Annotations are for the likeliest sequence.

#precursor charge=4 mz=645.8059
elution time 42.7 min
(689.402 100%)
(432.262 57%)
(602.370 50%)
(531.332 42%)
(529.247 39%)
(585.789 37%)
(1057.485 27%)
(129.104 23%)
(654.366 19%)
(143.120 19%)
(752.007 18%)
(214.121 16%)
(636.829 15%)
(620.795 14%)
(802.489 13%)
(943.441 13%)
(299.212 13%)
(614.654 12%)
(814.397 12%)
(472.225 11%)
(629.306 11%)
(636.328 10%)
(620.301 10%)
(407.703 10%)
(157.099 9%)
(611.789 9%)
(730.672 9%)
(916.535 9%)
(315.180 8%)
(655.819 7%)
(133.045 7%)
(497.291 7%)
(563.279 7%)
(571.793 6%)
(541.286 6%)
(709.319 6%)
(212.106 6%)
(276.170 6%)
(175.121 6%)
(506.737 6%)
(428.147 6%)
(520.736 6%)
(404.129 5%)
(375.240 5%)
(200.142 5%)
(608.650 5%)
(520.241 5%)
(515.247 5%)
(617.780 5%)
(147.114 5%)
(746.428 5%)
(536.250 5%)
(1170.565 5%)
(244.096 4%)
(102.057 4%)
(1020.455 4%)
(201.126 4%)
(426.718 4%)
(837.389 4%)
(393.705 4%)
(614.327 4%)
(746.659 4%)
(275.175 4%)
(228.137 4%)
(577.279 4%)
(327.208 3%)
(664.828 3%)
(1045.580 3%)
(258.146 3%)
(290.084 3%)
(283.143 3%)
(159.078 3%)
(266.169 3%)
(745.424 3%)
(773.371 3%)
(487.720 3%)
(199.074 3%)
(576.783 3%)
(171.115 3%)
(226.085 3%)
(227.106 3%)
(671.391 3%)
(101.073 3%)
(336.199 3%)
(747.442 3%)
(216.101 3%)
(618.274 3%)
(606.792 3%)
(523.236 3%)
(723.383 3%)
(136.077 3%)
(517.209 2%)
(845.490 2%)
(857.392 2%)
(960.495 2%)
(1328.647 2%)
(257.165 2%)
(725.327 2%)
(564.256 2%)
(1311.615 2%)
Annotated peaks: 129.104: a2, 752.007: y19^3, 214.121: b3, 299.212: a4, 157.099: b2, 315.180: y3-CH4SO, 709.319: y6, 175.121: y1, 617.780: y10^2, 536.250: y9^2, 1170.565: y10-CH4SO, 102.057: imm. E, 327.208: b4, 664.828: b13-H2O^2, 487.720: y8^2, 101.073: imm. Q, 523.236: y5, 136.077: imm. Y, 857.392: y14^2, 1328.647: b13-H2O
Proposed peptide: GVGIPNAEEHINDYPHQWSGGM(+15.99)R, 0.90
Mods: oxidation on M22; Monoisotopic mass: 2579.1612 Da; Precursor mass error: +12.9 ppm; Cleavages seen: 10 of 22; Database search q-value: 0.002; Order not fixed by the main ion series: G1-V2, P5-E9, H10-D13, H16-Q17, S19-M22

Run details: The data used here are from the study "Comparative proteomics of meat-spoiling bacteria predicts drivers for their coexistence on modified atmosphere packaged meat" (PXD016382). Sample conditions: material: bacterial cells; medium: meat simulation medium; time: exponential growth phase. Digest: trypsin. Fragmentation by HCD; spectra measured on Q Exactive HF-X.